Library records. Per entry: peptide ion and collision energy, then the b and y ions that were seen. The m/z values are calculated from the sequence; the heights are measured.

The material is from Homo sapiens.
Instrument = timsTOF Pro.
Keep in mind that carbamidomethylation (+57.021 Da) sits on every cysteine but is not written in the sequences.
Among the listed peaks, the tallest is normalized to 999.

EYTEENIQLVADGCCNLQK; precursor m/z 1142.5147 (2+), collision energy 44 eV
(502.298 970) [y4]
(523.203 854) [b4]
(652.246 470) [b5]
(766.289 731) [b6]
(822.360 195) [y6]
(879.373 470) [b7]
(879.381 652) [y7]
(994.408 304) [y8]
(1007.432 680) [b8]
(1065.445 434) [y9]
(1164.514 999) [y10]
(1219.584 427) [b10]
(1277.598 637) [y11]
(1405.648 246) [b12]

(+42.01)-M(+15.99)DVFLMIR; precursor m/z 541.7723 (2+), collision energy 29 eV
(288.203 552) [y2]
(305.080 541) [b2]
(404.149 999) [b3]
(419.243 468) [y3]
(532.328 263) [y4]
(551.217 436) [b4]
(679.396 620) [y5]
(778.464 358) [y6]
(893.491 873) [y7]

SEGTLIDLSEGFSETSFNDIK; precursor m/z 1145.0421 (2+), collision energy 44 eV
(375.151 999) [b4]
(601.319 626) [b6]
(636.335 443) [y5]
(716.346 408) [b7]
(723.367 387) [y6]
(824.415 549) [y7]
(829.430 155) [b8]
(953.457 436) [y8]
(1040.490 732) [y9]
(1249.595 232) [b12]

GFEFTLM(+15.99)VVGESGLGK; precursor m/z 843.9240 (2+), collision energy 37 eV
(582.256 391) [b5]
(590.314 999) [y6]
(647.336 519) [y7]
(695.340 672) [b6]
(746.404 781) [y8]
(842.375 596) [b7]
(845.473 378) [y9]
(992.508 884) [y10]
(1097.534 577) [b10]
(1206.640 403) [y12]

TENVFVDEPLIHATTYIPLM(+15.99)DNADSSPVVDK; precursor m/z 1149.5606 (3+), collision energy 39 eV
(444.209 546) [b4]
(557.329 632) [y5]
(591.277 86) [b5]
(690.346 359) [b6]
(752.353 999) [y14^2]
(915.949 453) [b16^2]
(972.491 531) [b17^2]
(1031.500 273) [y10]
(1077.560 624) [b19^2]
(1144.552 765) [b10]
(1146.527 539) [y11]
(1151.077 898) [b20^2]
(1257.636 421) [b11]
(1502.236 180) [y27^2]
(1503.700 539) [y14]

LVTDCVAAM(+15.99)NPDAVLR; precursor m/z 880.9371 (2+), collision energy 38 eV
(213.160 448) [b2]
(288.203 999) [y2]
(387.271 365) [y3]
(429.234 274) [b4]
(458.309 299) [y4]
(589.265 427) [b5]
(670.388 469) [y6]
(688.333 282) [b6]
(759.371 307) [b7]
(784.431 116) [y7]
(830.408 522) [b8]
(931.467 253) [y8]
(977.443 303) [b9]
(1002.504 199) [y9]
(1073.541 278) [y10]
(1091.486 240) [b10]
(1332.640 158) [y12]
(1447.667 83) [y13]